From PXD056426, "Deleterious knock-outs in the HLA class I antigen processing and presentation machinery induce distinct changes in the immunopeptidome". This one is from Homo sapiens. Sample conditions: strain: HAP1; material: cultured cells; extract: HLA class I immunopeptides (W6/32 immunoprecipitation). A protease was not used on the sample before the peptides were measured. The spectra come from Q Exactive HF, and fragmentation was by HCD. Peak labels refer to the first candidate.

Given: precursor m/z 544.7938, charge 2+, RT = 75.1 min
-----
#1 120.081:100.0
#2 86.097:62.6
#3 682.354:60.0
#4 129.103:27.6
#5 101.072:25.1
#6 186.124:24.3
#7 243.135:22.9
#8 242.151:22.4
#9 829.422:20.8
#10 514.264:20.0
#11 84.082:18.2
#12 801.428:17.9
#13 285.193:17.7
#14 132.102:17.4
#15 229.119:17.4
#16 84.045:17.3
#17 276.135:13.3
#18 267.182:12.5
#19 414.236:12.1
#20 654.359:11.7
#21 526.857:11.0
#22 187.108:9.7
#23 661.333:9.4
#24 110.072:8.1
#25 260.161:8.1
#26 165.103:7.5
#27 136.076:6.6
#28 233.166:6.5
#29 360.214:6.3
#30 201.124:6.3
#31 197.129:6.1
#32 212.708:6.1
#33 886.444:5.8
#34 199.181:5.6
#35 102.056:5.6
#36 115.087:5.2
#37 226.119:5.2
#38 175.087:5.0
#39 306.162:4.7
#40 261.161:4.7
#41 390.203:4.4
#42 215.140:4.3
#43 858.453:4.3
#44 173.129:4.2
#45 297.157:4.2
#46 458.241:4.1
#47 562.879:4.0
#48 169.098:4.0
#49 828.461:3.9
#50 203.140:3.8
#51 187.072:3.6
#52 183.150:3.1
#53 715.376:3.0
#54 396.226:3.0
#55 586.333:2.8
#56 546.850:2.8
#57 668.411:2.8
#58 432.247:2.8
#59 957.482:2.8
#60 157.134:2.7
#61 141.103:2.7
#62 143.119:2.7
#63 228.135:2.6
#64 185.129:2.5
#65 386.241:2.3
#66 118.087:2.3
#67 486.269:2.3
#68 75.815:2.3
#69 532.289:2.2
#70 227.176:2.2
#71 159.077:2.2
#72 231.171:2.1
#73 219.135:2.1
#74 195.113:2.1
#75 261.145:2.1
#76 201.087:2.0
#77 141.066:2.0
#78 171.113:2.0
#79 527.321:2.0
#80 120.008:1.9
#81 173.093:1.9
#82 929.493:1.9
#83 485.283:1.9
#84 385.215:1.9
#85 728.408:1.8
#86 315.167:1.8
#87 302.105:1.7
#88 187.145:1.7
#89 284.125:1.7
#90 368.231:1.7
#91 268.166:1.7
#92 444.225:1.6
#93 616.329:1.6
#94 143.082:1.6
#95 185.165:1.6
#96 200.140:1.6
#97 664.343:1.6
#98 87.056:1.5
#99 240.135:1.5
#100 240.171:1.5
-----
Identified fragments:
y1 +L	132.102
y2 +Q	260.161
b4	514.264
b5++ +P	306.162
b6 +A	682.354
b7 +F	829.422
b8 +Q	957.482
y2-H2O	242.151
y2-NH3	243.135
y3-NH3	390.203
b5-H2O++	297.157
b6-H2O	664.343
a4	486.269
a6	654.359
a7	801.428
a8	929.493
internal PA-CO	141.103
internal PA	169.098
internal EV-CO	201.124
internal EV	229.119
internal FQ	276.135
internal PAFQ	444.225
immonium E-H2O	84.045
immonium L/I	86.097
immonium Q	101.072
immonium E	102.056
immonium F	120.081
Top hit: REVEPAFQL
Conf.: 99%
Mods: none | Formula: C49H77N13O15 | Monoisotopic mass: 1087.5662 Da | Mass error: +6.3 ppm | Cleavages seen: 5 of 8 | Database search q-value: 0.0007 | From protein: Protocadherin-16 (DCHS1, Q96JQ0) | Order not fixed by the main ion series: R1-E4